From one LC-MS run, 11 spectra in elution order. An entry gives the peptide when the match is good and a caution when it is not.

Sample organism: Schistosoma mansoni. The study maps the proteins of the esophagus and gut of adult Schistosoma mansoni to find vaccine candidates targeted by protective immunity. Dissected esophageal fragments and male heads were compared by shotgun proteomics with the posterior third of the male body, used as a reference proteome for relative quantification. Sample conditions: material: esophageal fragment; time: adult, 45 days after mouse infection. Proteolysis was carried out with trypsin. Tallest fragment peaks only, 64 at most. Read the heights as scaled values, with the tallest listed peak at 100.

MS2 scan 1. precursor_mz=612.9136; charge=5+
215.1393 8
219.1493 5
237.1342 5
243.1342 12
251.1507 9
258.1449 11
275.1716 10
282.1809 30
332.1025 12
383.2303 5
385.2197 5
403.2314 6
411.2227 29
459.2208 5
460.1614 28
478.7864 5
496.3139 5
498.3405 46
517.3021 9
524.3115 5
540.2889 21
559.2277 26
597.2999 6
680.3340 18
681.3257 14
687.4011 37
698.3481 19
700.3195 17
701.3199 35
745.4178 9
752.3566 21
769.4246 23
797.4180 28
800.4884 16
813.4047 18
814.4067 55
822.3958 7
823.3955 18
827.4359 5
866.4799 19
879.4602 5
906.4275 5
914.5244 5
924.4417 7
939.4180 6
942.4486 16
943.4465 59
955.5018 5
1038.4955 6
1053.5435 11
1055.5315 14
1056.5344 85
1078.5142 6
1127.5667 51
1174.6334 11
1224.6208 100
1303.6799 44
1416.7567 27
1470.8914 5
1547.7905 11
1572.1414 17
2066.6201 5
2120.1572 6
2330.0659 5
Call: [Carbamidomethyl]-C[Carbamidomethyl]NQVGKPVIC[Carbamidomethyl]ATQMLESMTTKPRPTR
P(correct): 40%
Annotated peaks:
ion	m/z
y8++	478.7864
y10	1174.6334
y11	1303.6799
y12	1416.7567
y13	1547.7905
b2	332.1025
b3	460.1614
b4	559.2277
b9	1053.5435
b7-H2O	823.3955

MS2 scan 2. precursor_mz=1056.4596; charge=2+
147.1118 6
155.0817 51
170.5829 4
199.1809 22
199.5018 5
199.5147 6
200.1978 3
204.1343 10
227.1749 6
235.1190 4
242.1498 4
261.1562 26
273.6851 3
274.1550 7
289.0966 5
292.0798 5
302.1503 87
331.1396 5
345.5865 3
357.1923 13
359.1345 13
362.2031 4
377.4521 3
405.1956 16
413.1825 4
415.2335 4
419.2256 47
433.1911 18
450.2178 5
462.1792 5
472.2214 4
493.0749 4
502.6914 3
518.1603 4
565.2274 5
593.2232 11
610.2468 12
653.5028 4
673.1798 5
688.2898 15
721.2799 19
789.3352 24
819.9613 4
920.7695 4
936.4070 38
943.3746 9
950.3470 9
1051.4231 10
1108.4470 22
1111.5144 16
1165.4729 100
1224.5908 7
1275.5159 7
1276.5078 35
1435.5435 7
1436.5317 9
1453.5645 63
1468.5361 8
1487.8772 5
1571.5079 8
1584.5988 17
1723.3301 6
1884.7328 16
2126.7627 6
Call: IIPGFMC[Carbamidomethyl]QGGDFTN[Ammonia-loss]GDGTGGK
P(correct): 70%
Annotated peaks:
ion	m/z
y1	147.1118
y2	204.1343
y3	261.1562
y4	362.2031
y5	419.2256
y8	688.2898
y9	789.3352
y10	936.4070
y11	1051.4231
y12	1108.4470
y13	1165.4729
y15	1453.5645
y16	1584.5988
y19++	943.3746
b2	227.1749
y14-H2O	1275.5159
y14-NH3	1276.5078
y15-H2O	1435.5435
y15-NH3	1436.5317
a2	199.1809
int. PG	155.0817
int. C[Carbamidomethyl]Q	289.0966
int. MC[Carbamidomethyl]	292.0798
int. PGF	302.1503
int. IPGF	415.2335
int. PGFM	433.1911
int. PGFMC[Carbamidomethyl]	593.2232
int. PGFMC[Carbamidomethyl]Q	721.2799

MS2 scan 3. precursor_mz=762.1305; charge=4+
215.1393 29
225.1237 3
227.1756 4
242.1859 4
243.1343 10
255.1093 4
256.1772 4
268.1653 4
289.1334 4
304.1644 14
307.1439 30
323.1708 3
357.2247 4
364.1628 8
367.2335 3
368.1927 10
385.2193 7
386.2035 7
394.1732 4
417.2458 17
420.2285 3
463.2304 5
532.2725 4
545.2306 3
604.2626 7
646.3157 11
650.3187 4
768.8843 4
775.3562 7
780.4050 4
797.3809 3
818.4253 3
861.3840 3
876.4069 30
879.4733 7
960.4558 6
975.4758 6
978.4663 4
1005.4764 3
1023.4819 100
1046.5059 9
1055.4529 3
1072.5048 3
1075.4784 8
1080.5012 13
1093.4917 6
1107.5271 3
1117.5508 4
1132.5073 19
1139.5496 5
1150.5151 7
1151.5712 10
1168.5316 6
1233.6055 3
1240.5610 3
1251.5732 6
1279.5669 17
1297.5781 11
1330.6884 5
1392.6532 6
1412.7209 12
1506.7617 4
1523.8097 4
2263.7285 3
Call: ELAQQH[Carbamidomethyl]DVDGFLVGGASLKPEFTEIC[Carbamidomethyl]K
P(correct): 65%
Annotated peaks:
ion	m/z
y2	307.1439
y3	420.2285
y5	650.3187
y6	797.3809
y8	1023.4819
y9	1151.5712
y14++	768.8843
y15++	818.4253
b2	243.1343
b8	978.4663
b9	1093.4917
b10	1150.5151
b11	1297.5781
y2-H2O	289.1334
y8-H2O	1005.4764
b2-H2O	225.1237
b7-H2O	861.3840
b8-H2O	960.4558
b9-H2O	1075.4784
b10-H2O	1132.5073
b11-H2O	1279.5669
b12-H2O	1392.6532
a2	215.1393
int. LK	242.1859
int. PEFTE	604.2626

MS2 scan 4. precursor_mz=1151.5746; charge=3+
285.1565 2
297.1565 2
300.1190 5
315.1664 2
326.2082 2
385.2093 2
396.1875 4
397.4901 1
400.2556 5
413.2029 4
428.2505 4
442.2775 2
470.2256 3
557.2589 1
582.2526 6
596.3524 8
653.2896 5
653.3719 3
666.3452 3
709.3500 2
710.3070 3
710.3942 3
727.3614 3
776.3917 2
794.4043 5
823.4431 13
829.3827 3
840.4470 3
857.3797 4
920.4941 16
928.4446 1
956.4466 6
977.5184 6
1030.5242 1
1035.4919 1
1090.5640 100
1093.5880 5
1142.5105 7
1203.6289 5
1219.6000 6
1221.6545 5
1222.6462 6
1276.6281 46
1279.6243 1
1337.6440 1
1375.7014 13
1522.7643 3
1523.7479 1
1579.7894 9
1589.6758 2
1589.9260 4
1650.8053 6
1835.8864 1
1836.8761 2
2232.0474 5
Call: GLSGLP[Oxidation]GEIGPVGAP[Oxidation]GPQGEAGFVGEP[Oxidation]GPP[Oxidation]GGPGPIGR
P(correct): 70%
Annotated peaks:
ion	m/z
y4	442.2775
y6	596.3524
y7	653.3719
y8	710.3942
y9	823.4431
y10	920.4941
y11	977.5184
y12	1090.5640
y13	1219.6000
y14	1276.6281
y15	1375.7014
y16	1522.7643
y17	1579.7894
y20	1836.8761
b4	315.1664
b5	428.2505
b8	727.3614
b9	840.4470
b12	1093.5880
b14	1221.6545
b4-H2O	297.1565
b8-H2O	709.3500
b14-H2O	1203.6289
a5	400.2556
int. P[Oxidation]GE	300.1190
int. P[Oxidation]GPQ	396.1875
int. LP[Oxidation]GE	413.2029
int. P[Oxidation]GEIG	470.2256
int. P[Oxidation]GPQGE	582.2526

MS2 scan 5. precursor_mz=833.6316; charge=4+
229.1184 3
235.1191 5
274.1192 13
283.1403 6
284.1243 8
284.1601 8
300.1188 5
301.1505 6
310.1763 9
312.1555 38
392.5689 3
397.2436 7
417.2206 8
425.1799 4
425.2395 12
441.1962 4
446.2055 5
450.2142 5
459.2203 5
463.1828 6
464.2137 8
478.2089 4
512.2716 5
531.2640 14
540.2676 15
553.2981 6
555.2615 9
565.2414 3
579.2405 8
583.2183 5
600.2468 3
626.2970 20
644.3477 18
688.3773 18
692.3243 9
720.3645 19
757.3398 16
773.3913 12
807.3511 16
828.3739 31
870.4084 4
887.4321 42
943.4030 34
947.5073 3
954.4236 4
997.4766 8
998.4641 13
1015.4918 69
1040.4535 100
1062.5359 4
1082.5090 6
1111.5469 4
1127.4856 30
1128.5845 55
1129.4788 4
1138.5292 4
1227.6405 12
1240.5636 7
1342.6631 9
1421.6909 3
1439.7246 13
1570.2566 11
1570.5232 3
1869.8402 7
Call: N[Deamidated]GKYDLDFKNPHSAESTWLSPDAMANMYK
P(correct): 98%
Residues the ladder does not order: N1-K3, N10-W18, N26-M27, Y28-K29
Annotated peaks:
ion	m/z
y2	310.1763
y4	555.2615
y5	626.2970
y6	757.3398
y7	828.3739
y8	943.4030
y9	1040.4535
y10	1127.4856
y11	1240.5636
b3	301.1505
b4	464.2137
b5	579.2405
b6	692.3243
b7	807.3511
b8	954.4236
b9	1082.5090
b3-H2O	283.1403
b3-NH3	284.1243
b4-H2O	446.2055
int. SPD	300.1188
int. HSAE	425.1799
int. PDAMAN	600.2468

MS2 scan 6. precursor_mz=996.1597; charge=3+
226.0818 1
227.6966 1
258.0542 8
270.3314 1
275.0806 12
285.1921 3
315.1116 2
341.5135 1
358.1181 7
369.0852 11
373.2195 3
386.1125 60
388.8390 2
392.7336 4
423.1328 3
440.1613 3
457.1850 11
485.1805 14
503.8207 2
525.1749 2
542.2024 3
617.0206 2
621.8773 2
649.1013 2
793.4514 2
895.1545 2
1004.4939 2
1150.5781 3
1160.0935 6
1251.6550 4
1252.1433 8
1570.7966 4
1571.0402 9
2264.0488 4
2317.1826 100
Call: C[Carbamidomethyl]NQ[Ammonia-loss]VGKPVIC[Carbamidomethyl]ATQMLESMTTKPRPTR
P(correct): 35%
Annotated peaks:
ion	m/z
y3	373.2195
y17++	1004.4939
y20	2317.1826
y22++	1251.6550
b2	275.0806
b3	386.1125
b4	485.1805
b5	542.2024
y20-NH3++	1150.5781
b2-NH3	258.0542
b3-NH3	369.0852
b5-NH3	525.1749
a3	358.1181
a4	457.1850
int. NQ[Ammonia-loss]	226.0818
int. VGK	285.1921

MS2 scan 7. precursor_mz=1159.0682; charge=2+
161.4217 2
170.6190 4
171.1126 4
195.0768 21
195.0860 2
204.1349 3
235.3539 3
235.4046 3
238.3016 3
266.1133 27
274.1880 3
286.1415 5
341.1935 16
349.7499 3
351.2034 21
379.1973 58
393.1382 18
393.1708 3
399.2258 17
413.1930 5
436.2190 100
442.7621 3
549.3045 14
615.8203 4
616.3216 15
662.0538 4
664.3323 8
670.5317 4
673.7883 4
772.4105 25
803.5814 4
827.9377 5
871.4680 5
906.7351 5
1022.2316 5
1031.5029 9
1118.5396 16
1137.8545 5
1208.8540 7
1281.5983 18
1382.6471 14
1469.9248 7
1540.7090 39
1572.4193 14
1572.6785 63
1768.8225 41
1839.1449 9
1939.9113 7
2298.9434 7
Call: PN[Ammonia-loss]AIGIDLGTTYSC[Carbamidomethyl]VGVFQHGK
P(correct): 75%
Annotated peaks:
ion	m/z
y2	204.1349
y3	341.1935
y5	616.3216
y7	772.4105
y8	871.4680
y9	1031.5029
y10	1118.5396
y11	1281.5983
y12	1382.6471
y14	1540.7090
y16	1768.8225
b2	195.0768
b3	266.1133
b4	379.1973
b5	436.2190
b6	549.3045
b7	664.3323
a4	351.2034
int. IG	171.1126
int. HG	195.0860
int. GID	286.1415
int. IGID	399.2258
int. FQH	413.1930

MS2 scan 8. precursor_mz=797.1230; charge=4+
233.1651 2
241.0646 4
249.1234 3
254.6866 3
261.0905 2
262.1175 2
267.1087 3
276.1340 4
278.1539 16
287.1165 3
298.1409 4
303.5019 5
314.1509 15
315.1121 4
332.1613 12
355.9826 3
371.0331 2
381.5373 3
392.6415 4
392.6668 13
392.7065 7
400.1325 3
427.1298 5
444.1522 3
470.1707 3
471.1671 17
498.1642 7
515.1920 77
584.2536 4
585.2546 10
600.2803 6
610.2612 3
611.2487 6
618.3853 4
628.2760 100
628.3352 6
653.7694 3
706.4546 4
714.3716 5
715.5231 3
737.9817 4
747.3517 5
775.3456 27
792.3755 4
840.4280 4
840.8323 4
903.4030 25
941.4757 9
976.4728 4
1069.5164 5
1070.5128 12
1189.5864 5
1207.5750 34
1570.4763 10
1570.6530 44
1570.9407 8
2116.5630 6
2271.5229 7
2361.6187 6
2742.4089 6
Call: [Carbamidomethyl]-C[Carbamidomethyl]PEALFQPSFLGMESAGVHETTFNSIMK
P(correct): 40%
Annotated peaks:
ion	m/z
y2	278.1539
y7	840.4280
y8	941.4757
y9	1070.5128
y10	1207.5750
y18++	976.4728
b2	315.1121
b3	444.1522
b4	515.1920
b5	628.2760
b6	775.3456
b7	903.4030
b5-H2O	610.2612
a2	287.1165
a5	600.2803
a6	747.3517
int. TF	249.1234
int. ME	261.0905
int. FN	262.1175
int. HE	267.1087
int. FQ	276.1340
int. PEA	298.1409
int. PSF-H2O	314.1509
int. PSF	332.1613

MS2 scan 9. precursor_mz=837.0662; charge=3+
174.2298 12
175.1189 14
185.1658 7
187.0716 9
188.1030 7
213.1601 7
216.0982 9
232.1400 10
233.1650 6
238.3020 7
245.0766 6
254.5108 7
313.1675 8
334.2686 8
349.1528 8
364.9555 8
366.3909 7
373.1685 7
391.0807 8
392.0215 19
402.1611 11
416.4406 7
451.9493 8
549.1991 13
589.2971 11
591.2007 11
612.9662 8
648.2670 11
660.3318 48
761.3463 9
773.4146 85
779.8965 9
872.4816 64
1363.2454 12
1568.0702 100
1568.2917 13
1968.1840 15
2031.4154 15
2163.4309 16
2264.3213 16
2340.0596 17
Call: [Carbamidomethyl]-SAADM[Oxidation]VLADDNFNSIVLAVEEGR
P(correct): 60%
Annotated peaks:
ion	m/z
y1	175.1189
y2	232.1400
y5	589.2971
y6	660.3318
y7	773.4146
y8	872.4816
b2	216.0982
b4	402.1611
b5	549.1991
b6	648.2670
b7	761.3463
a2	188.1030
int. VL-CO	185.1658
int. AD	187.0716
int. VL	213.1601
int. FNS	349.1528

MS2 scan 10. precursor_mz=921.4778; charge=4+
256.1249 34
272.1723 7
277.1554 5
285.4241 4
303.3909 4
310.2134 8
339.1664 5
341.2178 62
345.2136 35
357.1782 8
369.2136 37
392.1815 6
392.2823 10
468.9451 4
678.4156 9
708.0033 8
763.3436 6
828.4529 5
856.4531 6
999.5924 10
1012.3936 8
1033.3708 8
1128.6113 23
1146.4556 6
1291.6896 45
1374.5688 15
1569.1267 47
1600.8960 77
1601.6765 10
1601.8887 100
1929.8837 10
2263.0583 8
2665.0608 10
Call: YLDNTSDSDIVELNIPTGIPLVYELDANLKPTK and a sodium ion in place of a proton (+21.982 Da), position not fixed by the fragments
P(correct): 40%
Annotated peaks:
ion	m/z
y3	345.2136
y9	999.5924
y11	1291.6896
y14	1600.8960
b2	277.1554
b3	392.1815
b9	1033.3708
b10	1146.4556
b12	1374.5688
int. PLV	310.2134
int. ELN-H2O	339.1664
int. LNI	341.2178
int. ELN	357.1782
int. IPTG	369.2136
y14 isotope	1601.8887

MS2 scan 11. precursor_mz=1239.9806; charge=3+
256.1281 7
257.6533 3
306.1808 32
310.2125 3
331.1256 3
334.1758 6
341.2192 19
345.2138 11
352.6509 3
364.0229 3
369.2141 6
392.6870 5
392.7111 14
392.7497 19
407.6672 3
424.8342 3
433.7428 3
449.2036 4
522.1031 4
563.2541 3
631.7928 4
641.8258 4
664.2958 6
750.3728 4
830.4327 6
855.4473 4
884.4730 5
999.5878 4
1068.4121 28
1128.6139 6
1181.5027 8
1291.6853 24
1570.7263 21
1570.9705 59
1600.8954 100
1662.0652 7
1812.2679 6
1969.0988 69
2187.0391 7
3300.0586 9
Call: [Carbamidomethyl]-YLDNTSDSDIVELNIPTGIPLVYELDANLKPTK
P(correct): 40%
Annotated peaks:
ion	m/z
y3	345.2138
y9	999.5878
y10	1128.6139
y11	1291.6853
y14	1600.8954
y18	1969.0988
b2	334.1758
b3	449.2036
b4	563.2541
b5	664.2958
b9	1068.4121
b10	1181.5027
a2	306.1808
int. PTG	256.1281
int. PLV	310.2125
int. DNT	331.1256
int. LNI	341.2192
int. IPTG	369.2141